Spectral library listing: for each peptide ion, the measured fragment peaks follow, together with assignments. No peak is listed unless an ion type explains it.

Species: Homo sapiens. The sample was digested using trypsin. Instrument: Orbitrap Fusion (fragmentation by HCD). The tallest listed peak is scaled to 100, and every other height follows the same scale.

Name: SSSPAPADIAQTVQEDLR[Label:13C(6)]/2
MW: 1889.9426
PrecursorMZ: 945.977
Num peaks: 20
141.102 15 internal-PA-CO
169.096 18 internal-PA
244.092 16 b3-H2O
256.128 25 internal-SPA
284.124 38 internal-PAD
294.223 41 y2
397.210 13 internal-PADI
666.356 38 y5
731.383 48 y13++
731.883 57 y13++ 13C
765.425 23 y6
815.427 21 y15++
866.471 61 y7
936.962 14 prec-H2O++
994.537 49 y8
1065.561 100 y9
1178.648 34 y10
1293.678 42 y11
1364.724 16 y12
1461.773 95 y13
ID confidence: secure, 99%

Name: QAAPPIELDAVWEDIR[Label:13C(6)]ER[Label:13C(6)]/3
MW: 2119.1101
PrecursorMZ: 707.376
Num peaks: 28
159.090 6 Imm-W
172.108 8 a2
181.139 5 y1
182.092 13 b2-H2O
183.076 6 b2-NH3
183.148 5 internal-PI-CO
200.102 9 b2
211.143 4 internal-PI
253.128 11 b3-H2O
254.112 7 b3-NH3
271.139 16 b3
293.197 9 y4++
308.199 5 internal-PPI
585.393 10 y4
593.322 15 y9++
617.333 82 y15+++
665.347 9 internal-PPIELD
701.367 27 prec-H2O+++
771.902 20 y12++
828.442 19 y13++
876.969 72 y14++
916.495 13 y15-H2O++
917.478 6 b9-H2O
925.494 100 y15++
961.021 35 y16++
961.997 7 b17-NH3++
996.527 10 y17++
998.512 6 y7-NH3
ID confidence: secure, 99%

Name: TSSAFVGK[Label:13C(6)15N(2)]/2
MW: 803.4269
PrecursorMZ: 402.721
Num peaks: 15
120.081 76 Imm-F
137.117 100 y1-H2O
155.127 61 y1
161.091 51 a2
171.077 13 b2-H2O
189.086 14 b2
194.138 19 y2-H2O
212.148 66 y2
221.129 42 y4-NH3++
306.147 34 internal-SAF
311.218 40 y3
458.289 30 y4
529.326 22 y5
616.360 39 y6
703.383 14 y7
ID confidence: secure, 99%

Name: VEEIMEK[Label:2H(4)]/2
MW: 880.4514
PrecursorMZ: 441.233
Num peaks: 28
133.128 18 y1-H2O
134.111 10 y1-NH3
151.138 31 y1
201.123 100 a2
215.139 21 internal-EI-CO
217.137 6 internal-IM-CO
229.118 40 b2
231.097 6 internal-EE-CO
233.095 4 internal-ME-CO
241.080 6 internal-EE-H2O
243.133 27 internal-EI
245.132 7 internal-IM
259.092 43 internal-EE
261.091 26 internal-ME
262.170 47 y2-H2O
280.180 47 y2
354.166 20 internal-EEI-H2O
356.164 9 internal-EIM-H2O
358.163 8 b3
372.177 31 internal-EEI
374.177 15 internal-EIM
411.221 88 y3
503.215 10 internal-EEIM
524.305 42 y4
635.338 20 y5-H2O
653.349 60 y5
764.374 23 y6-H2O
782.390 81 y6
ID confidence: secure, 99%